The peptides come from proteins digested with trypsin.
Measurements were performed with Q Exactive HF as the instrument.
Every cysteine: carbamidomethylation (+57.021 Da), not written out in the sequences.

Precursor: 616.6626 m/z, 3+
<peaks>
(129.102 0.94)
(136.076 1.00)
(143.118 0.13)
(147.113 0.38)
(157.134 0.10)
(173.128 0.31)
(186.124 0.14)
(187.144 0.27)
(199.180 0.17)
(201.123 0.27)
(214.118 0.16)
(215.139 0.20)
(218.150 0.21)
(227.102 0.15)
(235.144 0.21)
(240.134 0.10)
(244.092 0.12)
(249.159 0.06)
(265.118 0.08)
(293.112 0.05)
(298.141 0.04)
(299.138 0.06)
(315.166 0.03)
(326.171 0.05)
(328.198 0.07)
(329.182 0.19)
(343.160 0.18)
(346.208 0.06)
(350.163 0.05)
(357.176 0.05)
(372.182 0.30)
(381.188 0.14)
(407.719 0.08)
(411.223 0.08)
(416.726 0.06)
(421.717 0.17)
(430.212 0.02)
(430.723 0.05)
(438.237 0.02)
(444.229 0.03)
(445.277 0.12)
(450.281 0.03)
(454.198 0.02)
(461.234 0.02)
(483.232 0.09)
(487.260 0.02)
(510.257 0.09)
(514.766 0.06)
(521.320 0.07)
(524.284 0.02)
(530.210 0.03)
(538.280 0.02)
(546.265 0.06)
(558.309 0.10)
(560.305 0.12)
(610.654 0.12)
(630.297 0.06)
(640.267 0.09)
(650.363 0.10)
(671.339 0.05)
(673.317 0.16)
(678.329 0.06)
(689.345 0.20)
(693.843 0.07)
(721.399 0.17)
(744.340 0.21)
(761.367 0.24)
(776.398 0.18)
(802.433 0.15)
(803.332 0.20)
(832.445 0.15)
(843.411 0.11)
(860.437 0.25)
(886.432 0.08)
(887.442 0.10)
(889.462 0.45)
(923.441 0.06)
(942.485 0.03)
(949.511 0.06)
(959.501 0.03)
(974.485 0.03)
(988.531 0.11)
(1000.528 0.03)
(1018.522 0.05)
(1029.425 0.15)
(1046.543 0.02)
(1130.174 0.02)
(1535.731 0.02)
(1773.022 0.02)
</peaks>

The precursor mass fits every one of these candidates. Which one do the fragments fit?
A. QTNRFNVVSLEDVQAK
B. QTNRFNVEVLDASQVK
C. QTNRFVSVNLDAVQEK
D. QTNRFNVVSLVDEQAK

QTNRFNVVSLEDVQAK, choice A. Matched b and y ion counts: 15 for A, 6 for B, 4 for C and 13 for D.

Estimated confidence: 90%
Peak identities:
y1-18	129.102
y8	889.462
y1	147.113
b6-18^2	372.182
y2-17	201.123
b7	860.437
b6	761.367
y2	218.150
b6-17	744.340
y6	689.345
y3-17	329.182
int DVQ	343.160
b7-18^2	421.717
a7	832.445
y7	802.433
b6^2	381.188
y4	445.277
y5	560.305
precursor-18^3	610.654
y9	988.531
b7-17	843.411
b4-17	483.232
y3-18	328.198
b5-17	630.297
b9-18^2	514.766
y3	346.208
b7^2	430.723
y6-18	671.339
b8	959.501
b8-17	942.485
b9	1046.543